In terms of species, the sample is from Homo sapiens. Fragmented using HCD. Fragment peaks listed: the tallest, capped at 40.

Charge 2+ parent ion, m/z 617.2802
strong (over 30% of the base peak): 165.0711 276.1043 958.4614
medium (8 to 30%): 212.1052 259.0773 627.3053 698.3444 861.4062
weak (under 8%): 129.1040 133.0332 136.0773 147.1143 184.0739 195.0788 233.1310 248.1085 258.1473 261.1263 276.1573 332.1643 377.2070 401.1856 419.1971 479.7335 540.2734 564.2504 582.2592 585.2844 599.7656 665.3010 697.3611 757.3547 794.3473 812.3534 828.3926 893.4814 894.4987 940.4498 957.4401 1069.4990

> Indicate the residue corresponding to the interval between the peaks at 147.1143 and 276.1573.
A gap of 129.0430 fits glutamate (E), residue mass 129.0426.

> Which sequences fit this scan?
{"M[+15.9949]QPYASYTEK": "99%"}

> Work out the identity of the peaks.
y1-H2O 129.1040, Imm-Y 136.0773, y1 147.1143, b2-CH4SO 212.1052, internal-PY-CO 233.1310, a2 248.1085, y2-H2O 258.1473, b2-NH3 259.0773, internal-PY 261.1263, b2 276.1043, y2 276.1573, internal-PYA 332.1643, y3 377.2070, internal-PYAS 419.1971, y8++ 479.7335, y4 540.2734, internal-PYASY 582.2592, prec-CH4SO++ 585.2844, y5 627.3053, y6 698.3444, y7 861.4062, y8-H2O 940.4498, y8 958.4614, y9-NH3 1069.4990

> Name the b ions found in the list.
b2.

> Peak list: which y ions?
y1, y2, y3, y4, y5, y6, y7 and y8.

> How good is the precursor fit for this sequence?
Referenced to the computed m/z of 617.2764, the error is +6.1 ppm.

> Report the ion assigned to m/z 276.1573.
It is y2 at m/z 276.1573: the last 2 residues (EK), charge 1+.